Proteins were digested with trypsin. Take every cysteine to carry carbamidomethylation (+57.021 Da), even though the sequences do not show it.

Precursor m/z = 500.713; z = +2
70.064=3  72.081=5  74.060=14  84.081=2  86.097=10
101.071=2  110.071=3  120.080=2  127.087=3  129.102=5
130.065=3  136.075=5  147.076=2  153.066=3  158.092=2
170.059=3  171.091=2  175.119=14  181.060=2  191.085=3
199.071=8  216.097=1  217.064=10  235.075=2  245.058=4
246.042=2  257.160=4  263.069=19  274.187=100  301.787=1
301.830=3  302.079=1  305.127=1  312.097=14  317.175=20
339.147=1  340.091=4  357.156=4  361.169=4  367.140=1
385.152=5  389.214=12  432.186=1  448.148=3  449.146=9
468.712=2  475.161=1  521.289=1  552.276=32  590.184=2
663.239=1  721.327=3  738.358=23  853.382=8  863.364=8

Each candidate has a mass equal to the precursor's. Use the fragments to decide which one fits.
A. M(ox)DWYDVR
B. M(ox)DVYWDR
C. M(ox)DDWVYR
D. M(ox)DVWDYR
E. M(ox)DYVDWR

Candidate A.

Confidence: 99%
Fragment ions:
y(1) 175.119
y(2) 274.187
y(3) 389.214
y(4) 552.276
y(5) 738.358
y(6) 853.382
b(2) 263.069
b(3) 449.146
y(1)-NH3 158.092
y(2)-NH3 257.160
y(5)-NH3 721.327
y(5)-NH3(2+) 361.169
b(2)-CH4SO 199.071
b(2)-H2O 245.058
b(3)-CH4SO 385.152
b(5)-CH4SO 663.239
a(2) 235.075
precursor-CH4SO(2+) 468.712
imm V 72.081
imm Y 136.075